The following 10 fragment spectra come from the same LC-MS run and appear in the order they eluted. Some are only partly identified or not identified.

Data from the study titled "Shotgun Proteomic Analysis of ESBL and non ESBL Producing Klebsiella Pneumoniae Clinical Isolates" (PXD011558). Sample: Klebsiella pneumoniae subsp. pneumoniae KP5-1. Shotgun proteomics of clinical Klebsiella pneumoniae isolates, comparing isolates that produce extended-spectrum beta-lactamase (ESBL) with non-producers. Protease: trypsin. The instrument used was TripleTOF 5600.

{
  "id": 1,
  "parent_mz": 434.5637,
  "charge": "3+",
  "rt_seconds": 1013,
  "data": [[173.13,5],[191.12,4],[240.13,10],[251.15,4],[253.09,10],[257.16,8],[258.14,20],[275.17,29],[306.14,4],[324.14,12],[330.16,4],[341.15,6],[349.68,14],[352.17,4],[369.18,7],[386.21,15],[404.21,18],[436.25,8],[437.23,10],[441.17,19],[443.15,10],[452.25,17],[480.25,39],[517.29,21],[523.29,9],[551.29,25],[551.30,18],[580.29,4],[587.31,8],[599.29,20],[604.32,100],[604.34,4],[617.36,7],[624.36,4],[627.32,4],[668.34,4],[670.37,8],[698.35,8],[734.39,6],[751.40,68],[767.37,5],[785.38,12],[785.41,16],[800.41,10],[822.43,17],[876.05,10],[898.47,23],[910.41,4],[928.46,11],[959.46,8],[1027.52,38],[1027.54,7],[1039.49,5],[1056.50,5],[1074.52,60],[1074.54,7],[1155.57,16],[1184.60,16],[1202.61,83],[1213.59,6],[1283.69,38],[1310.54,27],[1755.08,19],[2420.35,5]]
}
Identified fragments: [(275.17, "y2 +QK"), (404.21, "y3 +E"), (517.29, "y4 +I"), (604.34, "y5 +S"), (751.40, "y6 +F"), (822.43, "y7 +A"), (959.46, "y8 +H"), (1074.52, "y9 +D"), (1202.61, "y10 +K"), (480.25, "b4"), (551.30, "b5 +A"), (698.35, "b6 +F"), (349.68, "b6^2"), (785.41, "b7 +S"), (898.47, "b8 +I"), (1027.52, "b9 +E"), (1155.57, "b10 +Q"), (257.16, "y2-H2O"), (258.14, "y2-NH3"), (386.21, "y3-H2O"), (587.31, "y5-NH3"), (734.39, "y6-NH3"), (1056.50, "y9-H2O"), (1184.60, "y10-H2O"), (767.37, "b7-H2O"), (523.29, "a5"), (670.37, "a6"), (253.09, "int. DH"), (330.16, "int. SIE")]
Matches:
- VKDHAFSIEQK 0.99

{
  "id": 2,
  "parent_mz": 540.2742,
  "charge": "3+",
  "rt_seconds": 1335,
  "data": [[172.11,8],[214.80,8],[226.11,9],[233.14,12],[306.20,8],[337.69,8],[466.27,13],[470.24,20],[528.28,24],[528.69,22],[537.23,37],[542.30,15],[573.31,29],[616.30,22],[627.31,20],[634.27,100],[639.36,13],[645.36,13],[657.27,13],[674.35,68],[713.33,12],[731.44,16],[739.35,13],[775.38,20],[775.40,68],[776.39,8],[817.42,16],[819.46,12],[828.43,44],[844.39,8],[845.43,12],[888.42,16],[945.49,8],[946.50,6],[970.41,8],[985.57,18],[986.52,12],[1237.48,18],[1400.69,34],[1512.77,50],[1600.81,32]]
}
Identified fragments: [(573.31, "y5"), (674.35, "y6 +T"), (337.69, "y6^2"), (775.40, "y7 +T"), (985.57, "y9 +PL"), (634.27, "b6"), (844.39, "b8 +PL"), (945.49, "b9 +T"), (713.33, "b7-H2O"), (776.39, "y7+i"), (946.50, "b9+i")]
Matches:
- KGGEDFPLTTNQGVR 0.90

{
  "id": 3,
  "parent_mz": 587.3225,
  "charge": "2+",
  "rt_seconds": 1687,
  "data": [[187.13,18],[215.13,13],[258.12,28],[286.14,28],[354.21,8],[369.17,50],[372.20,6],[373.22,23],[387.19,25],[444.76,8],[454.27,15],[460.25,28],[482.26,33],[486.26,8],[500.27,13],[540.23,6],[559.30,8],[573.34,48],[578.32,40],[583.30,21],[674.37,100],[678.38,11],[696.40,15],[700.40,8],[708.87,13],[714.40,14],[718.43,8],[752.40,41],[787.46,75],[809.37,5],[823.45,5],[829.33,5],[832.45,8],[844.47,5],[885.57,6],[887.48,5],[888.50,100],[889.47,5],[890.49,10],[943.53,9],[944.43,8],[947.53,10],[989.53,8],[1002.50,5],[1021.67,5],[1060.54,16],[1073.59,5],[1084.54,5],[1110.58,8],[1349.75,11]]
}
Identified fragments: [(373.22, "y3 +PTR"), (460.25, "y4 +S"), (573.34, "y5 +L"), (674.37, "y6 +T"), (787.46, "y7 +I"), (888.50, "y8 +T"), (444.76, "y8^2"), (286.14, "b3 +DGL"), (387.19, "b4 +T"), (500.27, "b5 +I"), (714.40, "b7 +TL"), (369.17, "b4-H2O"), (482.26, "b5-H2O"), (583.30, "b6-H2O"), (696.40, "b7-H2O"), (578.32, "precursor-H2O^2")]
Matches:
- DGLTITLSPTR 0.99

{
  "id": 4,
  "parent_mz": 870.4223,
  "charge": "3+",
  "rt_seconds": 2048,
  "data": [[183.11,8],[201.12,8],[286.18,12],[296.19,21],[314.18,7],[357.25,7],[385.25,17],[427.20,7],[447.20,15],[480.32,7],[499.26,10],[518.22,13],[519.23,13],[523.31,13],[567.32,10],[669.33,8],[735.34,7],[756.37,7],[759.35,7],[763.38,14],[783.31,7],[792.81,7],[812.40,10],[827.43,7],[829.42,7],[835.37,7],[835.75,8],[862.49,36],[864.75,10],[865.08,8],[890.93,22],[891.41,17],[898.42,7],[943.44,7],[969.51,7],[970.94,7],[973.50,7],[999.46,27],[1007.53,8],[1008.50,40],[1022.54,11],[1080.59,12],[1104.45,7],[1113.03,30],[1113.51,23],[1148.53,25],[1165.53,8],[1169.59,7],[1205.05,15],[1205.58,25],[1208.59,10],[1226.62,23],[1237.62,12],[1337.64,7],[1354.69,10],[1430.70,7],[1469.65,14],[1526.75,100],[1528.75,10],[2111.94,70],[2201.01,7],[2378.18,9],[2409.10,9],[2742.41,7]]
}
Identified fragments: [(523.31, "y4"), (862.49, "y7 +PLE"), (1022.54, "y8 +C[Carbamidomethyl]"), (1169.59, "y9 +F"), (1226.62, "y10 +G"), (1354.69, "y11 +Q"), (1469.65, "y12 +D"), (735.34, "y12^2"), (890.93, "y15^2 +PVD"), (970.94, "y16^2 +C[Carbamidomethyl]"), (999.46, "y17^2 +G"), (2111.94, "y18 +N"), (1113.03, "y19^2 +L"), (1148.53, "y20^2 +A"), (2409.10, "y21 +L"), (1205.05, "y21^2"), (201.12, "b2 +VT"), (385.25, "b4 +LA"), (829.42, "b8"), (1208.59, "y10-H2O"), (1337.64, "y11-NH3"), (669.33, "y11-NH3^2"), (183.11, "b2-H2O"), (296.19, "b3-H2O"), (480.32, "b5-H2O"), (812.40, "b8-NH3"), (1007.53, "b10-H2O"), (1008.50, "b10-NH3"), (1237.62, "b12-H2O"), (357.25, "a4"), (864.75, "precursor-NH3^3"), (286.18, "int. TLA"), (865.08, "precursor-NH3^3+i"), (1113.51, "y19^2+i")]
Matches:
- VTLALNGC[Carbamidomethyl]PVDDQGFC[Carbamidomethyl]PLETFKK 0.99

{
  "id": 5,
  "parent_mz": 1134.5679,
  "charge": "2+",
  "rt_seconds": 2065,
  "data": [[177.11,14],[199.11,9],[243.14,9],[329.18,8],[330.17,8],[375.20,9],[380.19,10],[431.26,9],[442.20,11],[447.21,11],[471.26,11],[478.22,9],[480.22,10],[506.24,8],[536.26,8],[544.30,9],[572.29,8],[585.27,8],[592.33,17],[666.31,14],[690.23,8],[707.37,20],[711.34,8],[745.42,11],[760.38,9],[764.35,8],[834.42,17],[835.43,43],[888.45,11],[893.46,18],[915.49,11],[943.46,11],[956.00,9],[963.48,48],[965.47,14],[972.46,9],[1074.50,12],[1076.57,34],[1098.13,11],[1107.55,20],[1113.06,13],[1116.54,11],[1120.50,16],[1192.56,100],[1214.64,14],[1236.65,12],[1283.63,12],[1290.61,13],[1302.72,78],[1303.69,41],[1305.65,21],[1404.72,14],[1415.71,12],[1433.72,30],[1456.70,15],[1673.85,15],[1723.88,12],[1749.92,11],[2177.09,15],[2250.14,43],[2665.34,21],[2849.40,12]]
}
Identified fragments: [(666.31, "y5"), (893.46, "y7 +NL"), (1192.56, "y10 +PSD"), (1305.65, "y11 +I"), (1433.72, "y12 +Q"), (380.19, "b3 +LHE"), (592.33, "b5 +VI"), (707.37, "b6 +D"), (835.43, "b7 +Q"), (963.48, "b8 +Q"), (1076.57, "b9 +I"), (1749.92, "b15"), (1415.71, "y12-H2O"), (375.20, "int. NLF")]
Matches:
- LHEVIDQQIPSDNLFC[Carbamidomethyl]ALR 0.99

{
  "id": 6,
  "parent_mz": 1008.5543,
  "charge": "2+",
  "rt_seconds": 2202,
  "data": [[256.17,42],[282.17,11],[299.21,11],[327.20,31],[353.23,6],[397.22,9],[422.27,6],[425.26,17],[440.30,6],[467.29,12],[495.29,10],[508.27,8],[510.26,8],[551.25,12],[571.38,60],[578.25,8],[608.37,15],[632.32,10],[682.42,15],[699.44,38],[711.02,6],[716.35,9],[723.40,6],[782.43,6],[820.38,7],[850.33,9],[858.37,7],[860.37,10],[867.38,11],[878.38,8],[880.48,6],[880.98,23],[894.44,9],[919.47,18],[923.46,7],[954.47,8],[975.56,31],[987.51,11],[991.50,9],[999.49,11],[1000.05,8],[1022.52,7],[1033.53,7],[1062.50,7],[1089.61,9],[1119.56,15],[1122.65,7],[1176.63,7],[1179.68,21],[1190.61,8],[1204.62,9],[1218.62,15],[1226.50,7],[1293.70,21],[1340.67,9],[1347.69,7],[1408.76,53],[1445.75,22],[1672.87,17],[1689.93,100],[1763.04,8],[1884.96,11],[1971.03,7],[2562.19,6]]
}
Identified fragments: [(571.38, "y5"), (699.44, "y6 +Q"), (975.56, "y8 +YI"), (1122.65, "y9 +F"), (1179.68, "y10 +G"), (1293.70, "y11 +N"), (1408.76, "y12 +D"), (1689.93, "y15 +PAL"), (880.98, "y16^2 +A"), (256.17, "b3 +AAI"), (327.20, "b4 +A"), (495.29, "b6 +PA"), (608.37, "b7 +L"), (723.40, "b8 +D"), (894.44, "b10 +NG"), (1204.62, "b12 +FY"), (1445.75, "b14 +IQ"), (682.42, "y6-NH3"), (1672.87, "y15-NH3"), (299.21, "a4"), (1000.05, "precursor-NH3^2")]
Matches:
- AAIAPALDNGFYIQPTLIK 0.99

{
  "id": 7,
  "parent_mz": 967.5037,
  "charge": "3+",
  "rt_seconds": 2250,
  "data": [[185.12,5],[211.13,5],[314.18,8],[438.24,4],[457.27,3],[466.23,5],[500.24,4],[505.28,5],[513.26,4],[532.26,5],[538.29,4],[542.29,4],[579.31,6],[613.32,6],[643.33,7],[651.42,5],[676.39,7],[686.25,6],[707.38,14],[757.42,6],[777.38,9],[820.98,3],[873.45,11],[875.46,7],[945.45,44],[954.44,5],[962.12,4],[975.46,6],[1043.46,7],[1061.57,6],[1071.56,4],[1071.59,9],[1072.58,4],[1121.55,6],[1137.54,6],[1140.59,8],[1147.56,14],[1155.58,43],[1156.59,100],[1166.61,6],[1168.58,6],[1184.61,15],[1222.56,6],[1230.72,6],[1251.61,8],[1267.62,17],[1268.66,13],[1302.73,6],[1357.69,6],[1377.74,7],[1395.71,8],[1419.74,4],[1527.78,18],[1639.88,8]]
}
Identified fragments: none
Matches: none found

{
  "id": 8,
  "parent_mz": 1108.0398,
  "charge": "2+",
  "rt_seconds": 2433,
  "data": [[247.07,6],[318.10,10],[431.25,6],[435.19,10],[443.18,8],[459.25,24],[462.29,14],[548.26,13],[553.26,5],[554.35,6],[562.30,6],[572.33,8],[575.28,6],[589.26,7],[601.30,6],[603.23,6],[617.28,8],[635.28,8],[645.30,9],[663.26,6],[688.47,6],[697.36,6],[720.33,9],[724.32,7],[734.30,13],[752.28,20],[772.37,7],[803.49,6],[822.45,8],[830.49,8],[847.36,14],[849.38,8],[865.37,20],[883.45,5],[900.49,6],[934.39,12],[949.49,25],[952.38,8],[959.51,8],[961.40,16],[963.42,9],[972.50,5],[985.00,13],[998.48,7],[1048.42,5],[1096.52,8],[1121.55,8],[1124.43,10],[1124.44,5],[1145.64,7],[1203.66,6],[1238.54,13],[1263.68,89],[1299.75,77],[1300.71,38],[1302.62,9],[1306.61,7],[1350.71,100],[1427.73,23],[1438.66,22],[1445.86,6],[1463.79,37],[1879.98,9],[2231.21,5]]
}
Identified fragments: [(462.29, "y4"), (688.47, "y6 +LL"), (803.49, "y7 +D"), (1263.68, "y11"), (1350.71, "y12 +S"), (1463.79, "y13 +I"), (949.49, "y17^2"), (985.00, "y18^2 +A"), (247.07, "b2 +MD"), (318.10, "b3 +A"), (752.28, "b7"), (865.37, "b8 +I"), (952.38, "b9 +S"), (1879.98, "y17-H2O"), (734.30, "b7-H2O"), (847.36, "b8-H2O"), (934.39, "b9-H2O"), (435.19, "int. PSSY"), (548.26, "int. PSSYI")]
Matches:
- MDAPSSYISPESFDLLTLTK 0.90

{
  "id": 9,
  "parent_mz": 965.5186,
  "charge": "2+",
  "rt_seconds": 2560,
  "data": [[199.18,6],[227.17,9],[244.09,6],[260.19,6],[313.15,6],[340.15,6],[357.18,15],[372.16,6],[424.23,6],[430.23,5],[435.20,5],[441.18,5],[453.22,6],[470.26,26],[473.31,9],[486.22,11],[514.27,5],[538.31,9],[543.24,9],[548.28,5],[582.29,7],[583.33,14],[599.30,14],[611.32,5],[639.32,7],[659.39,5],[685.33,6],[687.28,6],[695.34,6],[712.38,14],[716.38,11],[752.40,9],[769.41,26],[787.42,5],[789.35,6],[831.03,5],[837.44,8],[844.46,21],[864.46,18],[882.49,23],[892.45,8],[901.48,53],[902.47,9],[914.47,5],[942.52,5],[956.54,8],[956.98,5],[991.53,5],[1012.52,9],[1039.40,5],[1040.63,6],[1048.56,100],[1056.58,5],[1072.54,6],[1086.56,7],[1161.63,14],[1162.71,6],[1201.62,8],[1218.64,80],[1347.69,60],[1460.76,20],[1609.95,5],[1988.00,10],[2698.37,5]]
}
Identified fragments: [(260.19, "y2 +IK"), (473.31, "y4 +NV"), (659.39, "y5 +W"), (716.38, "y6 +G"), (787.42, "y7 +A"), (844.46, "y8 +G"), (901.48, "y9 +G"), (1048.56, "y10 +F"), (1161.63, "y11 +I"), (1218.64, "y12 +G"), (1347.69, "y13 +E"), (1460.76, "y14 +L"), (227.17, "b2 +II"), (470.26, "b4 +NE"), (583.33, "b5 +L"), (712.38, "b6 +E"), (769.41, "b7 +G"), (882.49, "b8 +I"), (1086.56, "b10 +FG"), (1201.62, "y12-NH3"), (453.22, "b4-NH3"), (695.34, "b6-NH3"), (752.40, "b7-NH3"), (864.46, "b8-H2O"), (1012.52, "b9-NH3"), (199.18, "a2"), (956.54, "precursor-H2O^2"), (956.98, "precursor-NH3^2"), (244.09, "int. NE"), (357.18, "int. INE"), (372.16, "int. GAGW"), (486.22, "int. NELE"), (902.47, "y9+i")]
Matches:
- IINELEGIFGGAGWNVIK 0.99

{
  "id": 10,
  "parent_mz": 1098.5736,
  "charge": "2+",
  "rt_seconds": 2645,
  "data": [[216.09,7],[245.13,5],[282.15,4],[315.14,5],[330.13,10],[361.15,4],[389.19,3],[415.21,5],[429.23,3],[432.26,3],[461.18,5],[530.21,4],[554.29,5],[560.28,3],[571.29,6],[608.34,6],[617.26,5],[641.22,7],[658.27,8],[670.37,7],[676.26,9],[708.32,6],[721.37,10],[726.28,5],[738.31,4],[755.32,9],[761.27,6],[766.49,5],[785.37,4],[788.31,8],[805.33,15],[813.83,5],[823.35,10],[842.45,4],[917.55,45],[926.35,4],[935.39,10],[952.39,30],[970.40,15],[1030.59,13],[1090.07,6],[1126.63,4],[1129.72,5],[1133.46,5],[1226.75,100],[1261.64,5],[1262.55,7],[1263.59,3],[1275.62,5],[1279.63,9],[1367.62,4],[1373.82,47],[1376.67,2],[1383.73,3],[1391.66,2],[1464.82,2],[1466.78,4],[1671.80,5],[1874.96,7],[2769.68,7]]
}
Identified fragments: [(608.34, "y5"), (917.55, "y8 +PVI"), (1030.59, "y9 +I"), (1129.72, "y10 +V"), (1226.75, "y11 +P"), (1373.82, "y12 +F"), (330.13, "b3 +SQN"), (461.18, "b4 +M"), (676.26, "b6 +NT"), (823.35, "b7 +F"), (970.40, "b8 +F"), (1279.63, "b11 +PVI"), (1376.67, "b12 +P"), (658.27, "b6-H2O"), (805.33, "b7-H2O"), (952.39, "b8-H2O"), (1261.64, "b11-H2O"), (1262.55, "b11-NH3"), (1090.07, "precursor-NH3^2"), (245.13, "int. FP")]
Matches:
- SQNMNTFFPVIPVIFNVTK 0.99